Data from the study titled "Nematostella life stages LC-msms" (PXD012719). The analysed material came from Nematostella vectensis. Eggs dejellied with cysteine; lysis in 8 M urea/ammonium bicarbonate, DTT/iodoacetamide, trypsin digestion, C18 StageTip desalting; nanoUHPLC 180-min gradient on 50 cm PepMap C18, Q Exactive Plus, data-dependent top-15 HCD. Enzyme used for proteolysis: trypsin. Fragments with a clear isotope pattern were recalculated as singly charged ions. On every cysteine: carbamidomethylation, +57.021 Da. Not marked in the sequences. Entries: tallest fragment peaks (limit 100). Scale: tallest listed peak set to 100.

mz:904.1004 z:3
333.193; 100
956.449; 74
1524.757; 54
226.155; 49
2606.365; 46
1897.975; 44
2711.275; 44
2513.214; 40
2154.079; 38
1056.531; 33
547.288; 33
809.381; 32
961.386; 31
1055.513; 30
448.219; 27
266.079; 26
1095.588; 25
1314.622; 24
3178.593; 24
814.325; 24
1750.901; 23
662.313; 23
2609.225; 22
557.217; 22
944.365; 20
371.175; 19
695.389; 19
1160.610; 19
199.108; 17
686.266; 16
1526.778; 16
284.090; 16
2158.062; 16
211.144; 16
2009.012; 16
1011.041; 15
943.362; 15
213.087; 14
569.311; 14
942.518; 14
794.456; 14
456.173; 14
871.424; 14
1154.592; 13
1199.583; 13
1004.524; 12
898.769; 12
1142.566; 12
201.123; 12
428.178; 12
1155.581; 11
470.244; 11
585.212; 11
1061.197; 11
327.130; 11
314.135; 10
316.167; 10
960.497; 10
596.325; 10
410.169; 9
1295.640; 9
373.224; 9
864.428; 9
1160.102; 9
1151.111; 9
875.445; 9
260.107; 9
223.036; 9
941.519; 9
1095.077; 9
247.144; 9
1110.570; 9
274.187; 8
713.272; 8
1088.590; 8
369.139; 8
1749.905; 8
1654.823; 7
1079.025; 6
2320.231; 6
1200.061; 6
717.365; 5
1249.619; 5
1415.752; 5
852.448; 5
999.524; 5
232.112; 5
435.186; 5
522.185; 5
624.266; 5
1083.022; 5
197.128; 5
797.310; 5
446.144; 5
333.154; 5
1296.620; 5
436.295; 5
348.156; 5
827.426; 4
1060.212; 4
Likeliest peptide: TPDNEEQFPKPLCVVFFDVDWK
Match probability: 0.99
Calculated monoisotopic mass: 2709.2785 Da
Mass error: +0.3 ppm
Explained intensity: 55%
Protein: Protein disulfide-isomerase (NEMVEDRAFT_v1g218982, A7SXD7)
Species: Nematostella vectensis
Peak annotations: 199.11 (b2+) | 211.14 (internal PL) | 213.09 (internal PD) | 226.16 (internal PK) | 232.11 (internal CV-CO) | 247.14 (internal VF) | 260.11 (internal CV) | 314.14 (b3+) | 316.17 (y2-NH3+) | 327.13 (internal PDN) | 333.19 (y2+) | 371.18 (internal PLC) | 373.22 (internal FPK) | 410.17 (b4-H2O+) | 428.18 (b4+) | 436.30 (internal PKPL) | 448.22 (y3+) | 456.17 (internal PDNE) | 470.24 (internal PLCV) | 547.29 (y4+) | 557.22 (b5+) | 569.31 (internal PLCVV) | 585.21 (internal PDNEE) | 596.33 (internal PKPLC) | 662.31 (y5+) | 686.27 (b6+) | 695.39 (internal PKPLCV) | 713.27 (internal PDNEEQ) | 797.31 (b7-NH3+) | 809.38 (y6+) | 814.33 (b7+) | 875.45 (y14++) | 944.37 (b8-NH3+) | 956.45 (y7+) | 961.39 (b8+) | 1004.52 (y16-NH3++) | 1055.51 (y8+) | 1154.59 (y9+) | 1296.62 (y10-H2O+) | 1314.62 (y10+) | 1524.76 (y12+) | 1749.91 (y14+) | 2154.08 (y17+) | 2609.23 (y21+)